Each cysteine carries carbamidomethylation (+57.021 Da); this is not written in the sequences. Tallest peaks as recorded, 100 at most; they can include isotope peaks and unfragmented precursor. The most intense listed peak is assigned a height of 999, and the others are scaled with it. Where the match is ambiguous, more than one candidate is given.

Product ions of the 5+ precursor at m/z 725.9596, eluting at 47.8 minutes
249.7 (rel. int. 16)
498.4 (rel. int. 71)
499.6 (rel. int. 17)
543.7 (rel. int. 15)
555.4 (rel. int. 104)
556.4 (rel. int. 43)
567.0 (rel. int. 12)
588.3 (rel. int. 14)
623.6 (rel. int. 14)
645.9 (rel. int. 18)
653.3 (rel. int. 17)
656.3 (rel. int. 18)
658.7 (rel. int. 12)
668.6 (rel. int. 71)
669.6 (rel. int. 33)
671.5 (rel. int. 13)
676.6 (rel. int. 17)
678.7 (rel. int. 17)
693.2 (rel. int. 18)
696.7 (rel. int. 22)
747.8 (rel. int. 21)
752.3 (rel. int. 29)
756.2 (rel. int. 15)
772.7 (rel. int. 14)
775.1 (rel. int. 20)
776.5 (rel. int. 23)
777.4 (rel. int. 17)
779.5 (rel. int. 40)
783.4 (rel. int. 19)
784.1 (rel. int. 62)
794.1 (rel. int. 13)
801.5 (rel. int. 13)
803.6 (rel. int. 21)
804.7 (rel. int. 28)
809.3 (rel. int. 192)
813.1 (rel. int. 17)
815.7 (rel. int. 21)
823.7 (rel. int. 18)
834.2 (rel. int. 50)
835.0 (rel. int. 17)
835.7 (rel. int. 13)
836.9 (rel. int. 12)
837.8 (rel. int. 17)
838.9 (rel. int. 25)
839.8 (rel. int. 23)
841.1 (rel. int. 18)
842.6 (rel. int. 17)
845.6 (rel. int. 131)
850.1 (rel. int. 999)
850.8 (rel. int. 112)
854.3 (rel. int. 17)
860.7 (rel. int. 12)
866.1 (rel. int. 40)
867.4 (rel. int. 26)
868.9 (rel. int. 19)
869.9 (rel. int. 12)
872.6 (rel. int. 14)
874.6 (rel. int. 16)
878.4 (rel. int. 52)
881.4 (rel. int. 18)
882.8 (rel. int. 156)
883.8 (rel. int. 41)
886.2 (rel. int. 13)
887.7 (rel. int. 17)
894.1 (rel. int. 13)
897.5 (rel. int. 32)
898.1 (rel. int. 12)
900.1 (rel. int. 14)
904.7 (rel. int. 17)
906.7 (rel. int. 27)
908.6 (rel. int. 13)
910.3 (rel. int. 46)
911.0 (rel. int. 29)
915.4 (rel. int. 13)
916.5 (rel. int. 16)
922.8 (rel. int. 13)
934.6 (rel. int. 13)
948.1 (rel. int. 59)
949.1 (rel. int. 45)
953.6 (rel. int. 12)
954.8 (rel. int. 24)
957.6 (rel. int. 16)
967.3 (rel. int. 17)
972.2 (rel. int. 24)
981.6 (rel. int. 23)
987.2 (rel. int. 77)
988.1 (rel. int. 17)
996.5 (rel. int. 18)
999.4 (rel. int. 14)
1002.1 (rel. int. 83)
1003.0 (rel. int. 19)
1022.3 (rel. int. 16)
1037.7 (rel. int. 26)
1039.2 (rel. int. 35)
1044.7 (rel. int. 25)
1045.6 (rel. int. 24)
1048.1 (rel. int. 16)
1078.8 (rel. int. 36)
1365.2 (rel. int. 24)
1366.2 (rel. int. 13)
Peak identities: 498.4 -> y4, 555.4 -> y5 +G, 668.6 -> y6 +L, 834.2 -> y15++, 1002.1 -> y26+++, 1044.7 -> y27+++ +Q, 1037.7 -> b17++, 897.5 -> b7-H2O, 499.6 -> y4 M+1, 556.4 -> y5 M+1, 669.6 -> y6 M+1
Matches:
- VMYTQYEDESFTKHTVNPNMKEDGILGPIIR [confident]
Calculated monoisotopic mass: 3624.7593 Da
Error: +0.7 ppm
Share of listed intensity explained: 14%
Protein match: Coagulation factor V (F5, P12259)
Organism: Homo sapiens
Precursor neutral mass: 3624.762 Da
Residues the ladder does not order: V1-T4, Y6-V16, P18-I25, P28-R31

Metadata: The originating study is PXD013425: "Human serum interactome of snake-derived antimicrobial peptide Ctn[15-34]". The sample analysed here came from Homo sapiens. Peptides were generated by digestion with trypsin. Fragmentation: CID; instrument: LTQ Orbitrap Velos. Fragment tolerance: 0.5 m/z.